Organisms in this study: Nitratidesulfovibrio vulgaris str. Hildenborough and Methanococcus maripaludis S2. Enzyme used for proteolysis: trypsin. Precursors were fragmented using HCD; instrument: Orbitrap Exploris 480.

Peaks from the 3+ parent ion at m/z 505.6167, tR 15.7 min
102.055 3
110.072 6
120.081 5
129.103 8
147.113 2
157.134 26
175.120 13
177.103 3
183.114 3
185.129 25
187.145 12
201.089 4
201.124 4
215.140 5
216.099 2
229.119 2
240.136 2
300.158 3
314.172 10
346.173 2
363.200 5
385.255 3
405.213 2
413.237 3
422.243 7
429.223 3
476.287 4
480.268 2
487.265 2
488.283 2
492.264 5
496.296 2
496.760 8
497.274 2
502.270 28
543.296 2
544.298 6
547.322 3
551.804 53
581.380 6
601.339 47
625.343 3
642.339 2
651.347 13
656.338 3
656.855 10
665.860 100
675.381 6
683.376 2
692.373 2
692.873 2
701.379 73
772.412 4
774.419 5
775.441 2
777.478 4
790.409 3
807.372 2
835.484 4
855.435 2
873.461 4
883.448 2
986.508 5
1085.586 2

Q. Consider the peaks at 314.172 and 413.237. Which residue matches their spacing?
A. The difference is 99.065, which corresponds to valine (V), residue mass 99.068.

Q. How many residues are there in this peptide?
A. 14 amino acid residues.

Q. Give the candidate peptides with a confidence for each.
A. LAEVVGRDQALSTR (confident)

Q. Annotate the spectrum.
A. 175.120 y1; 363.200 y3; 476.287 y4; 547.322 y5; 675.381 y6; 790.409 y7; 502.270 y9(2+); 551.804 y10(2+); 601.339 y11(2+); 665.860 y12(2+); 701.379 y13(2+); 185.129 b2; 314.172 b3; 413.237 b4; 346.173 y3-17; 986.508 y9-17; 543.296 y10-17(2+); 656.855 y12-18(2+); 692.373 y13-18(2+); 157.134 a2; 183.114 LS-18 internal; 201.089 AE internal; 201.124 LS internal; 229.119 EV internal; 300.158 AEV internal; 102.055 imm(E); 692.873 y13-18(2+)+i